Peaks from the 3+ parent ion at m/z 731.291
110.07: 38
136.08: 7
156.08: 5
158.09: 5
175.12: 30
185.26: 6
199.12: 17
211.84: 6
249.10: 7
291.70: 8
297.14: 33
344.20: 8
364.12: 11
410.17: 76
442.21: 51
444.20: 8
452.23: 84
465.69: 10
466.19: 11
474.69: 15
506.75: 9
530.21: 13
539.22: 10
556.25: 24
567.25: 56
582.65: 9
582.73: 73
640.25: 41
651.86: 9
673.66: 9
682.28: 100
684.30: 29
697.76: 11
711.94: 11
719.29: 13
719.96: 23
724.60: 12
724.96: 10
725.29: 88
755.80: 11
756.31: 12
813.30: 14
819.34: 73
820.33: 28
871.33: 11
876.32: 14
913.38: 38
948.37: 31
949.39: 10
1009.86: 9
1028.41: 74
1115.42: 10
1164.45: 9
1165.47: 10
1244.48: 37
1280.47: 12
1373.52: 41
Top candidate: (ac)-RQDNQNDDSEEHDDGGYR, 99%
Modifications: acetylation on the N-terminus; Calculated mass: 2190.8435 Da; Cleavages seen: 14 of 17; Measured neutral mass: 2190.851 Da
Peaks accounted for: 682.28 y6, 725.29 precursor-H2O^3, 452.23 y4, 410.17 y7^2, 1028.41 b8, 819.34 y7, 582.73 y10^2, 567.25 y5, 442.21 b3, 1373.52 b11, 640.25 y11^2, 110.07 H immonium, 913.38 b7, 1244.48 b10, 948.37 y8, 175.12 y1, 684.30 b5, 556.25 b4, 199.12 b1, 474.69 y8^2, 813.30 b13^2, 530.21 y9-H2O^2, 466.19 y8-NH3^2, 755.80 b12^2, 697.76 y12^2, 539.22 y9^2, 465.69 y8-H2O^2, 1115.42 b9, 1164.45 y10, 136.08 Y immonium, 158.09 y1-NH3

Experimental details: The sample material stems from Homo sapiens. Protease used: trypsin. Spectra were acquired by HCD fragmentation.